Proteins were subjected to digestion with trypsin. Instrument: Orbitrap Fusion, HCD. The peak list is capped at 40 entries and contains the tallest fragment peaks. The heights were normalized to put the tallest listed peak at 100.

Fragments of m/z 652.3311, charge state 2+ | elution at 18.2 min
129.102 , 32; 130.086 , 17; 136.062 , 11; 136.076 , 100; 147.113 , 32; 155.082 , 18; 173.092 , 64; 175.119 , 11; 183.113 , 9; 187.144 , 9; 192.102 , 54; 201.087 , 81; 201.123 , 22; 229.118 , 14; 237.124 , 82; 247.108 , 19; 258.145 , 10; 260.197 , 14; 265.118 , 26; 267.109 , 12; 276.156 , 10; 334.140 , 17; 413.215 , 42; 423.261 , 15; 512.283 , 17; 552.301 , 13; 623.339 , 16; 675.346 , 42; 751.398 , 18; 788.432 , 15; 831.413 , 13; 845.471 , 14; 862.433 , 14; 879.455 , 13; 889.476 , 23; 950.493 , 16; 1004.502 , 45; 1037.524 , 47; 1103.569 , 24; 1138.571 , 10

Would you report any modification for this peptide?
No modification to report.

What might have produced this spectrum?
{"AEVDTIYVHEK": 0.99}

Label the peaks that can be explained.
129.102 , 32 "y1-18"; 130.086 , 17 "y1-17"; 136.062 , 11 "?"; 136.076 , 100 "Y immonium"; 147.113 , 32 "y1"; 155.082 , 18 "?"; 173.092 , 64 "a2"; 175.119 , 11 "?"; 183.113 , 9 "?"; 187.144 , 9 "?"; 192.102 , 54 "?"; 201.087 , 81 "b2"; 201.123 , 22 "internal EV-28"; 229.118 , 14 "internal EV"; 237.124 , 82 "?"; 247.108 , 19 "?"; 258.145 , 10 "y2-18"; 260.197 , 14 "?"; 265.118 , 26 "?"; 267.109 , 12 "internal HE"; 276.156 , 10 "y2"; 334.140 , 17 "?"; 413.215 , 42 "y3"; 423.261 , 15 "?"; 512.283 , 17 "y4"; 552.301 , 13 "?"; 623.339 , 16 "?"; 675.346 , 42 "y5"; 751.398 , 18 "?"; 788.432 , 15 "y6"; 831.413 , 13 "?"; 845.471 , 14 "?"; 862.433 , 14 "?"; 879.455 , 13 "?"; 889.476 , 23 "y7"; 950.493 , 16 "?"; 1004.502 , 45 "y8"; 1037.524 , 47 "?"; 1103.569 , 24 "y9"; 1138.571 , 10 "?"

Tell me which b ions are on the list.
b2.

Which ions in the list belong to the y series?
y1, y2, y3, y4, y5, y6, y7, y8 and y9.